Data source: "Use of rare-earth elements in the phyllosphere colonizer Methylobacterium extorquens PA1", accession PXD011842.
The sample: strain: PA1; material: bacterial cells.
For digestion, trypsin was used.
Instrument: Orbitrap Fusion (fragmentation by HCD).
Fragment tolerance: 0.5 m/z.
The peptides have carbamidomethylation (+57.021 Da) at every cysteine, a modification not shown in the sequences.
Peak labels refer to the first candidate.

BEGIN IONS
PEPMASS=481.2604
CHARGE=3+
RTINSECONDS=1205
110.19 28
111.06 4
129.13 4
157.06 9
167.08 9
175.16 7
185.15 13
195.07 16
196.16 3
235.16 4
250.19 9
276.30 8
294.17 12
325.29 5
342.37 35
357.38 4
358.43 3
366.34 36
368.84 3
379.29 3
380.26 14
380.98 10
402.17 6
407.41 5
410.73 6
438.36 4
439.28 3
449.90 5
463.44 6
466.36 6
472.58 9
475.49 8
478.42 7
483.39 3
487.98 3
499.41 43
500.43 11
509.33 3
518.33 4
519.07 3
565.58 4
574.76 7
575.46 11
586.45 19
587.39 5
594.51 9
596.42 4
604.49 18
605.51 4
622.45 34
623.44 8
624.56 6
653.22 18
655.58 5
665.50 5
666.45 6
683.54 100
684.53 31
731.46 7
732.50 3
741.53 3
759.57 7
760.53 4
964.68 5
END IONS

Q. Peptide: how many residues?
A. 14 residues.

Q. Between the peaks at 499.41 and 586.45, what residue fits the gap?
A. Delta = 87.04; match: serine (S) (residue mass 87.03).

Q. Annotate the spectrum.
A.
m/z 110.19: immonium H
m/z 175.16: y_1
m/z 195.07: b_2
m/z 250.19: y_4²⁺
m/z 276.30: b_3-H2O
m/z 294.17: b_3
m/z 342.37: y_6²⁺
m/z 380.26: b_8²⁺
m/z 407.41: b_4
m/z 472.58: b_10²⁺
m/z 478.42: b_5
m/z 499.41: y_4
m/z 500.43: y_4 M+1
m/z 518.33: y_10²⁺
m/z 586.45: y_5
m/z 587.39: y_5 M+1
m/z 604.49: b_7-H2O
m/z 605.51: b_7-H2O M+1
m/z 622.45: b_7
m/z 623.44: b_7 M+1
m/z 653.22: y_13²⁺
m/z 665.50: y_6-H2O
m/z 666.45: y_6-NH3
m/z 683.54: y_6
m/z 684.53: y_6 M+1
m/z 741.53: b_8-H2O
m/z 759.57: b_8
m/z 760.53: b_8 M+1
m/z 964.68: y_9

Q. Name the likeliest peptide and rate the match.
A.
- HGVIASGHPSPLNR | 0.99